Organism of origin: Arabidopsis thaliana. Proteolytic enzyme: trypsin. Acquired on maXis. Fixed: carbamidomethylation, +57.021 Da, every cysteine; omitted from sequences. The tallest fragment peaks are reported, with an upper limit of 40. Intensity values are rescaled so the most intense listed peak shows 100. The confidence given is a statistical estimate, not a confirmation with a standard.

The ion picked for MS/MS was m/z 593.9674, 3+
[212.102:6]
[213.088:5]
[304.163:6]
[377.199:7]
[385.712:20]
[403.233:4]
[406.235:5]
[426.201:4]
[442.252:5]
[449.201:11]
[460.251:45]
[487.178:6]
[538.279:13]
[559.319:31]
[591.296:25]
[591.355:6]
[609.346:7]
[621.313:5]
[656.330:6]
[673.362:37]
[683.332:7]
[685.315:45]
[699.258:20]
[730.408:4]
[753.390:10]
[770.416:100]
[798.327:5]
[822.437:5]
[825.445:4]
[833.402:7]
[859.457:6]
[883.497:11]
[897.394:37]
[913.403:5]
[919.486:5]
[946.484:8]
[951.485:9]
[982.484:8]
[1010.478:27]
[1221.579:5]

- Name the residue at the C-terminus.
  Residue: arginine (R).

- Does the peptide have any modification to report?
  Yes, it bears oxidation on M6.

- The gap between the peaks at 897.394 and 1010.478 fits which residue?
  With a residue mass of 113.084, leucine or isoleucine (L/I) matches the gap of 113.084.

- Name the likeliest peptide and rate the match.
  1) VVAHMM[+15.9949]PDLPNVGVER	95%

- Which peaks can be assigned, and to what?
  int PN 212.102
int PD 213.088
y2 304.163
y7-NH3++ 377.199
y7++ 385.712
y3 403.233
y8++ 442.252
b8++ 449.201
y4 460.251
int AHMM[+15.9949] 487.178
b5 538.279
y5 559.319
b6-CH4SO 621.313
y6-NH3 656.330
y6 673.362
b6 685.315
y7-NH3 753.390
y7 770.416
y8 883.497
b8 897.394
b9-CH4SO 946.484
a9 982.484
b9 1010.478
b11 1221.579

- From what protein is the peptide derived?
  Elongator complex protein 3 (HAG3, Q93ZR1), residues 299 to 314; it is shared, with other genes numbering 1.

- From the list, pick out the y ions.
  y2, y3, y4, y5, y6, y7 and y8.